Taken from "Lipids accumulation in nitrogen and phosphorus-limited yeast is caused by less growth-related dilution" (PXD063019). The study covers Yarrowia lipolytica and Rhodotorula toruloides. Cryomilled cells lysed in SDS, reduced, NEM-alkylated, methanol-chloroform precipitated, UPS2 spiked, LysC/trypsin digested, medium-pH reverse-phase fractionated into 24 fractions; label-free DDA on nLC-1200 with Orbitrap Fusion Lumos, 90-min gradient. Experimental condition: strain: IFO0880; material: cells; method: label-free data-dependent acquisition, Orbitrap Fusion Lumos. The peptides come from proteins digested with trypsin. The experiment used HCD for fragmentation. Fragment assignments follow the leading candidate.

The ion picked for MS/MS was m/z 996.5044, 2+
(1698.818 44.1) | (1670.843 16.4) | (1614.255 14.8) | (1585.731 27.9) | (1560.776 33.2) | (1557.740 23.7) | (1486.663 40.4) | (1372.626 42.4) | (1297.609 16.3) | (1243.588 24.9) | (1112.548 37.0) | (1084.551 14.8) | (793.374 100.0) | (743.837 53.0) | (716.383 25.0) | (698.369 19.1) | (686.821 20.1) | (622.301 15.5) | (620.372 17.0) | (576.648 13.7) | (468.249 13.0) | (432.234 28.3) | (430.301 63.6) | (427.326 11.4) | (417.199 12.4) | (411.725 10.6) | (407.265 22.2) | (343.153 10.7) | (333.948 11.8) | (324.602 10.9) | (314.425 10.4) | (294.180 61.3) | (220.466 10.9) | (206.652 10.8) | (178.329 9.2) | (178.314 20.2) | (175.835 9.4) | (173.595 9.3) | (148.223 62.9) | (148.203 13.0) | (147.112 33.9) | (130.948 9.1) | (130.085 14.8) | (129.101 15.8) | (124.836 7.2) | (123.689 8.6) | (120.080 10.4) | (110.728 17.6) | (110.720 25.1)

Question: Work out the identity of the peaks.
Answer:
120.080,imm. F
129.101,y1-H2O
130.085,y1-NH3
147.112,y1
294.180,y2
407.265,y3
432.234,b3
620.372,y5
622.301,b10^2
686.821,b11^2
743.837,b12^2
793.374,b13^2
1084.551,a9
1112.548,b9
1243.588,b10
1372.626,b11
1486.663,b12
1557.740,a13
1560.776,y13
1585.731,b13
1698.818,b14

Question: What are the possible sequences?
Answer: FQRPYGSYIMENVLFK
Probability correct: 99%

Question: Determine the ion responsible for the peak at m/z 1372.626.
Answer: Identity of m/z 1372.626: b11 - the first 11 residues (FQRPYGSYIME), charge 1+.